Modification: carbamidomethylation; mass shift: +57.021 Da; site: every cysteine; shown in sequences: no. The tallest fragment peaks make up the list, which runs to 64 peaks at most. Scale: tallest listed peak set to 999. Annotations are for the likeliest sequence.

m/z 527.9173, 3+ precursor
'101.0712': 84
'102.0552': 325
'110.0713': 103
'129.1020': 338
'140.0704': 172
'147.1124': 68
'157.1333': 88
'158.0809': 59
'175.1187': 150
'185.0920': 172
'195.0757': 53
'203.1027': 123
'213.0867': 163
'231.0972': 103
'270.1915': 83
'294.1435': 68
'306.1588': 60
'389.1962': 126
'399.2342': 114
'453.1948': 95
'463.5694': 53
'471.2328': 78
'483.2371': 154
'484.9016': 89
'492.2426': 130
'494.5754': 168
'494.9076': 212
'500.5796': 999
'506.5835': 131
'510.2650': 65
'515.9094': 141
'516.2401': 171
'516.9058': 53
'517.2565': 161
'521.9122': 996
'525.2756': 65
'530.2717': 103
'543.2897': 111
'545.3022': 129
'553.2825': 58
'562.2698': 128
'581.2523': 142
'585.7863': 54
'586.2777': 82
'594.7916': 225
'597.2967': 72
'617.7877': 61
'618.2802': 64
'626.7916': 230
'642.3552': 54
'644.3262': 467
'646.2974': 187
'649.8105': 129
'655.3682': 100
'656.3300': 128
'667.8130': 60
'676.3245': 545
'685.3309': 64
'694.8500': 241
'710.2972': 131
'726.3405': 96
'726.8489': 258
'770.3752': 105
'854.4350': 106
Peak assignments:
175.1187,y1+
306.1588,y2+
453.1948,y3+
581.2523,y4+
710.2972,y5+
562.2698,y8++
626.7916,y9++
676.3245,y10++
726.8489,y11++
484.9016,y11+++
231.0972,b2+
389.1962,y3-CH4SO+
517.2565,y4-CH4SO+
646.2974,y5-CH4SO+
530.2717,y8-CH4SO++
594.7916,y9-CH4SO++
617.7877,y9-H2O++
618.2802,y9-NH3++
644.3262,y10-CH4SO++
667.8130,y10-NH3++
694.8500,y11-CH4SO++
213.0867,b2-H2O+
597.2967,b5-H2O+
726.3405,b6-H2O+
854.4350,b7-H2O+
492.2426,b8-H2O++
102.0552,a1+
203.1027,a2+
506.5835,precursor-CH4SO+++
521.9122,precursor-H2O+++
543.2897,internal EREK
101.0712,Imm-Q
Shortlist:
1. ETVEREKEQM[+15.9949]MR (prob. 85%)
2. ETVEREKEQMM[+15.9949]R (prob. 10%)
Positional isomers that this scan does not fully resolve.
Mods: oxidation on M10; Theoretical neutral mass: 1580.7287 Da; Error: +0.9 ppm; Share of listed intensity explained: 58%; Measured neutral mass: 1580.730 Da

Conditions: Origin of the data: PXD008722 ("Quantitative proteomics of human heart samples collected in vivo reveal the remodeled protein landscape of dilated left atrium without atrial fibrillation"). Sample species: Homo sapiens. Proteins were subjected to digestion with trypsin. Spectra were recorded on Q Exactive using HCD fragmentation.